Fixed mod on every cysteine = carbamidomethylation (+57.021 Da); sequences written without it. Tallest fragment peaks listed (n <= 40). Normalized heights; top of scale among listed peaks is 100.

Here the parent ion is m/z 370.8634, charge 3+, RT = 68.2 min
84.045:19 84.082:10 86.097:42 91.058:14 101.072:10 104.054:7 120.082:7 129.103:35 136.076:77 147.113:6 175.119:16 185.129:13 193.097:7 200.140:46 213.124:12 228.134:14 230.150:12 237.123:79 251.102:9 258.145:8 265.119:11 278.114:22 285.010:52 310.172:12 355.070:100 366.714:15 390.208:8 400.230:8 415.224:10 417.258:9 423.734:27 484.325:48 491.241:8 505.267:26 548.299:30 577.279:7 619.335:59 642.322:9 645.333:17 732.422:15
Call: TYNLAMNRK, 0.99
PTMs: none | Formula: C47H79N15O14S | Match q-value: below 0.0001 | Measured neutral mass: 1109.568 Da
Labelled peaks: 237.123 a2, 136.076 imm. Y, 619.335 y5, 200.140 int. NL-CO, 86.097 imm. L/I, 129.103 y1-H2O, 548.299 y4, 423.734 y7++, 505.267 y8++, 278.114 int. YN, 366.714 y6++, 732.422 y6, 228.134 int. NL, 185.129 int. LA, 310.172 y5++, 265.119 b2, 84.082 imm. K-NH3, 415.224 y7-NH3++, 417.258 y3, 400.230 y3-NH3, 104.054 imm. M, 147.113 y1

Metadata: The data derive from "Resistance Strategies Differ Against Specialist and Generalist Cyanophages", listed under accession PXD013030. Sample conditions: organism: Synechococcus; treatment: cyanophage infection. Protein digestion was performed with trypsin. Tandem mass spectra were obtained on Q Exactive by means of HCD fragmentation.